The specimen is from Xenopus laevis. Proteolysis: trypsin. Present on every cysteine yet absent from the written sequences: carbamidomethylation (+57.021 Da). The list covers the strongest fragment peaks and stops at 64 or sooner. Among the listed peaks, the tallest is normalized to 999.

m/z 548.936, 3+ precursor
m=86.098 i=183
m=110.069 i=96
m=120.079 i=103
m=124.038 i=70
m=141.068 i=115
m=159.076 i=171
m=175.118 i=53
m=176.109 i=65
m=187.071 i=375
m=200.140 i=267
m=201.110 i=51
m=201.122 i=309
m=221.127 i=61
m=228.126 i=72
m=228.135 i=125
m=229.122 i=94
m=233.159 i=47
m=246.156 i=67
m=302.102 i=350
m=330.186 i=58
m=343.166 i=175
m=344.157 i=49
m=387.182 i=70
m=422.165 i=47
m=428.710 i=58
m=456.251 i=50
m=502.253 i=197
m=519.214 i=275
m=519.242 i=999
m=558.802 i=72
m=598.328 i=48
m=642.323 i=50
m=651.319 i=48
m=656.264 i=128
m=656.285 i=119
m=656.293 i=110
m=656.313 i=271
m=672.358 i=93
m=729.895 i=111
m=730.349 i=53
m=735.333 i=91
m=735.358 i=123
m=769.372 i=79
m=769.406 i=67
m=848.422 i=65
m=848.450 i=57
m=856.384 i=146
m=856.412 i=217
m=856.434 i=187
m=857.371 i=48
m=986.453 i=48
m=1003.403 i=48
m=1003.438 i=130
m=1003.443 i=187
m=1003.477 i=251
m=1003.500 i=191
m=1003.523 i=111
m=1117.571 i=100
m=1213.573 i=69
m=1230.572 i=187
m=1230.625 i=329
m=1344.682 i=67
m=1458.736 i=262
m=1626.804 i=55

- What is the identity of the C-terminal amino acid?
  Arginine [R].

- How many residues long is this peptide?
  14 residues long.

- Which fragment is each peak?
  175.118 is y1 +R, 422.165 is y3 +SC, 519.242 is y4 +P, 656.293 is y5 +H, 769.372 is y6 +L, 856.412 is y7 +S, 428.710 is y7^2, 1003.477 is y8 +F, 502.253 is y8^2, 558.802 is y9^2 +I, 1230.625 is y10 +N, 672.358 is y11^2 +I, 1458.736 is y12 +D, 729.895 is y12^2, 187.071 is b2 +GE, 302.102 is b3 +D, 642.323 is b6 +INI, 986.453 is y8-NH3, 1213.573 is y10-NH3, 159.076 is a2, 200.140 is internal IN-CO, 201.122 is internal SL, 228.135 is internal IN, 229.122 is internal DI, 343.166 is internal DIN, 456.251 is internal DINI, 86.098 is imm. L/I, 110.069 is imm. H, 120.079 is imm. F

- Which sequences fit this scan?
  GEDINIFSLHPSCR
How sure: 99%

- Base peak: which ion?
  The ion at m/z 519.242 is y4, corresponding to the last 4 residues (PSCR), charge 1+.

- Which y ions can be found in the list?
  y1, y3, y4, y5, y6, y7, y8, y9, y10, y11 and y12.

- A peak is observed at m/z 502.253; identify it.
  The ion y8^2 gives the peak at m/z 502.253; it corresponds to the last 8 residues (FSLHPSCR), charge 2+.